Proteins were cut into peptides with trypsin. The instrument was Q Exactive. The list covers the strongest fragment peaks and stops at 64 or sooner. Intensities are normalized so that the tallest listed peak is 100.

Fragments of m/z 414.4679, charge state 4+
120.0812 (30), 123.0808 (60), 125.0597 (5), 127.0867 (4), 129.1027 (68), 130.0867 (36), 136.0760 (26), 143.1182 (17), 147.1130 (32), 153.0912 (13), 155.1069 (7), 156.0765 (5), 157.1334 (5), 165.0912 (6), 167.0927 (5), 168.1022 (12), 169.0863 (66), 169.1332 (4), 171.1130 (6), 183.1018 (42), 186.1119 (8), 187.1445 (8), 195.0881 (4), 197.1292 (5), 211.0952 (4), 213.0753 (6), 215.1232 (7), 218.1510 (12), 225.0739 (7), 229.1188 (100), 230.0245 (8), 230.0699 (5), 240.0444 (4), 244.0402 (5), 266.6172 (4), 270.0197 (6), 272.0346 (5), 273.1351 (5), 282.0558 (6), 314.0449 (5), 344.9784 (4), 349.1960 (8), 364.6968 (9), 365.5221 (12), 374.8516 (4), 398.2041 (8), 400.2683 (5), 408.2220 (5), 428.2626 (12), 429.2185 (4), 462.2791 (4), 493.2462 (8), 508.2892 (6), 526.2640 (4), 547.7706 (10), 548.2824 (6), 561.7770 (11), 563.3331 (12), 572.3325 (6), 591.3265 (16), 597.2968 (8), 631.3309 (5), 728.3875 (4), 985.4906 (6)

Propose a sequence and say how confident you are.
RVTAYHEAGHALMAK
Probability: 99%
Competing matches: none in contention

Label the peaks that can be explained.
129.1027 y(1)-H2O; 130.0867 y(1)-NH3; 136.0760 immonium Y; 147.1130 y(1); 218.1510 y(2); 349.1960 y(3); 364.6968 b(6)++; 374.8516 b(10)+++; 400.2683 a(4); 428.2626 b(4); 429.2185 b(7)++; 462.2791 y(4); 493.2462 b(9)++; 561.7770 b(10)++; 563.3331 a(5); 591.3265 b(5); 597.2968 b(11)++; 728.3875 b(6); 985.4906 b(9)

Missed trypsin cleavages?
Cleavage was missed after R1, for a total of 1.

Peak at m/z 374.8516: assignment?
Identity of m/z 374.8516: b(10)+++ - the first 10 residues (RVTAYHEAGH), charge 3+.

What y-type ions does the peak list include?
y1, y2, y3 and y4.